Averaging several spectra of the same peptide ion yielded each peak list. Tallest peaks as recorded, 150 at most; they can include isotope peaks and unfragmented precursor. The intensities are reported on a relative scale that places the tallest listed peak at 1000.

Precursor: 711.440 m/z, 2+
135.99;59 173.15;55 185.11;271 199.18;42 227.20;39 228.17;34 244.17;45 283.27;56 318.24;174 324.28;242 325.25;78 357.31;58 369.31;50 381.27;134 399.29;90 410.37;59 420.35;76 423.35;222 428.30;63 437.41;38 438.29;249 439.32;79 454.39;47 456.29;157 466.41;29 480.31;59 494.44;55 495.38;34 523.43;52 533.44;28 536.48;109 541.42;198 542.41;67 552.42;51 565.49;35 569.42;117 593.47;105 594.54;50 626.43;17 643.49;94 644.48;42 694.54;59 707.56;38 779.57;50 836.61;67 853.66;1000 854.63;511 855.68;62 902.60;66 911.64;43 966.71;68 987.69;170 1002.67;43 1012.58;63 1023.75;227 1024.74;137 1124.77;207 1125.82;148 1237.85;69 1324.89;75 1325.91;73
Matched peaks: 185.11 b(2), 244.17 y(2)-NH3, 318.24 y(3), 381.27 b(4)-H2O, 399.29 b(4), 428.30 a(5), 438.29 b(5)-H2O, 456.29 b(5), 541.42 a(6), 552.42 b(6)-NH3, 569.42 b(6), 626.43 y(6)-NH3, 643.49 y(6), 644.48 y(6) isotope, 779.57 b(8), 836.61 y(8)-NH3, 853.66 y(8), 854.63 y(8) isotope, 966.71 y(9), 1023.75 y(10), 1024.74 y(10) isotope, 1124.77 y(11), 1125.82 y(11) isotope, 1237.85 y(12), 1324.89 y(13), 1325.91 y(13) isotope
Likeliest peptide: PSLTGIPLLVIGNK, 0.99
Modified residues: none | Monoisotopic mass: 1420.8654 Da | Bond coverage: 8 of 13 | Stretches of unproven order: P7-L8, L9-I11, G12-K14

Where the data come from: Sample from Zea mays. How were the ions fragmented? By HCD. Fragment m/z values are accurate only to about 0.5.